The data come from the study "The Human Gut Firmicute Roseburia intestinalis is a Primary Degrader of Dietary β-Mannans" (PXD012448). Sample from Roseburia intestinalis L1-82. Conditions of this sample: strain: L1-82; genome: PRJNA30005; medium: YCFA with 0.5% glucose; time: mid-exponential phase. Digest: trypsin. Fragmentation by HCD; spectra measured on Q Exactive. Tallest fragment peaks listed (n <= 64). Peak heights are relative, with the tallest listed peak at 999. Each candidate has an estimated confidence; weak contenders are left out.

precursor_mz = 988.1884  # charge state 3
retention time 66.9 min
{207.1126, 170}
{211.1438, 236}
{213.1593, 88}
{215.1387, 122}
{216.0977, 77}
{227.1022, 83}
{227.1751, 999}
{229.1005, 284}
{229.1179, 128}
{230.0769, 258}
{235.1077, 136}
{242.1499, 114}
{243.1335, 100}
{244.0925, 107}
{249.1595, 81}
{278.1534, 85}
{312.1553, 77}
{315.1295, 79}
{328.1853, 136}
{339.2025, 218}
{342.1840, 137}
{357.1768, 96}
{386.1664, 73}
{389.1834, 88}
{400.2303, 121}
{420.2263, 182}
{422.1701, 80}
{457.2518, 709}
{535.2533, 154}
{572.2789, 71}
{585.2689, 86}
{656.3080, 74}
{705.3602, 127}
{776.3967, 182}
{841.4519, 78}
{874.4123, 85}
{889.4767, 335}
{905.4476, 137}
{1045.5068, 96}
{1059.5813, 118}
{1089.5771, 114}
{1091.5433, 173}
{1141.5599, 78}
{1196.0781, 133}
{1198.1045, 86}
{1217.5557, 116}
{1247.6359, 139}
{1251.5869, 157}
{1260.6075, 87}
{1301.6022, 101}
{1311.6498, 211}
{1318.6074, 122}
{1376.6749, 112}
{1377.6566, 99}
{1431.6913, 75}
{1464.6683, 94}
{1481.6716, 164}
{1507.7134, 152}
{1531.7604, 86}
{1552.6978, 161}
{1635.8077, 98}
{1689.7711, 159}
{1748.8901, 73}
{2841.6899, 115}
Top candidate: ILIPMIN[+0.9840]EAAFIKMEGVSDIAGIDAAMK, probability 0.75; alternatively ILIPMINEAAFIKMEGVSDIAGIDAAMK with an M+1 precursor, probability 0.15
A deamidated peptide is hard to tell from a heavier isotope of the unmodified one.
Neutral mass: 2961.543 Da
Annotated peaks for the first candidate: 227.1751 [b2]; 242.1499 [int(IAG)]; 278.1534 [y2]; 342.1840 [int(IPM)]; 357.1768 [int(DIAG)]; 389.1834 [int(KME)]; 420.2263 [y4]; 535.2533 [y5]; 705.3602 [y7]; 776.3967 [y8]; 889.4767 [y9]; 1091.5433 [y11]; 1141.5599 [y22++]; 1198.1045 [y23++]; 1247.6359 [y13]; 1376.6749 [y14]; 1507.7134 [y15]; 1635.8077 [y16]; 1748.8901 [y17]